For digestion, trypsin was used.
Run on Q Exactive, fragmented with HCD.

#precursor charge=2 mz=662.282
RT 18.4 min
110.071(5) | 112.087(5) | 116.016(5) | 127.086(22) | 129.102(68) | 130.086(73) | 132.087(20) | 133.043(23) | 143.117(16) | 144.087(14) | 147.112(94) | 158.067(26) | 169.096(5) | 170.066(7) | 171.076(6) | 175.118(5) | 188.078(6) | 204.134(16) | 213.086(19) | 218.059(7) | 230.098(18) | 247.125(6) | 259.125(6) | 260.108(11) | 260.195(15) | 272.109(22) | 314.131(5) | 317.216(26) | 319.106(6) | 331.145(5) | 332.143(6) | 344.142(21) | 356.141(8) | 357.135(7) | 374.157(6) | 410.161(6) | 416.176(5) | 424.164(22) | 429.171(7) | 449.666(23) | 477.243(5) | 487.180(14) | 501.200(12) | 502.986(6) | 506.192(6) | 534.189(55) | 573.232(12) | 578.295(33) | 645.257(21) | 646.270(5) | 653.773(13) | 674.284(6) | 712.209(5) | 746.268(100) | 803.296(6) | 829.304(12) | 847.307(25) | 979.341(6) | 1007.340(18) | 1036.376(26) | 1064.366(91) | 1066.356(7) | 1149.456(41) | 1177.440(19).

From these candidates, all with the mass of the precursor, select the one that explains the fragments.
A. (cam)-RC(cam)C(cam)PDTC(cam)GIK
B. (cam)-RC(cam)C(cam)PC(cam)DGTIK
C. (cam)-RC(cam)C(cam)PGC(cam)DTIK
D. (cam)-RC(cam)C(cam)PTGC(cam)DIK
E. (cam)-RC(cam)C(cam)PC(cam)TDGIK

(cam)-RC(cam)C(cam)PDTC(cam)GIK, choice A. How many b and y ions does each candidate match? 13 for A, 6 for B, 6 for C, 6 for D and 8 for E.

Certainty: fairly high
Peak annotations:
imm R-NH3: 112.087
y1-H2O: 129.102
y1-NH3: 130.086
imm C(cam): 133.043
y1: 147.112
int. PD: 213.086
int. C(cam)G: 218.059
y2: 260.195
int. PDT: 314.131
y3: 317.216
int. TC(cam)G: 319.106
b2-NH3: 357.135
b2: 374.157
b6 2+: 424.164
y4: 477.243
a3: 506.192
b3: 534.189
y5: 578.295
prec-NH3 2+: 653.773
b5: 746.268
b6-H2O: 829.304
b6: 847.307
b7: 1007.340
a8: 1036.376
b8: 1064.366
a9: 1149.456
b9: 1177.440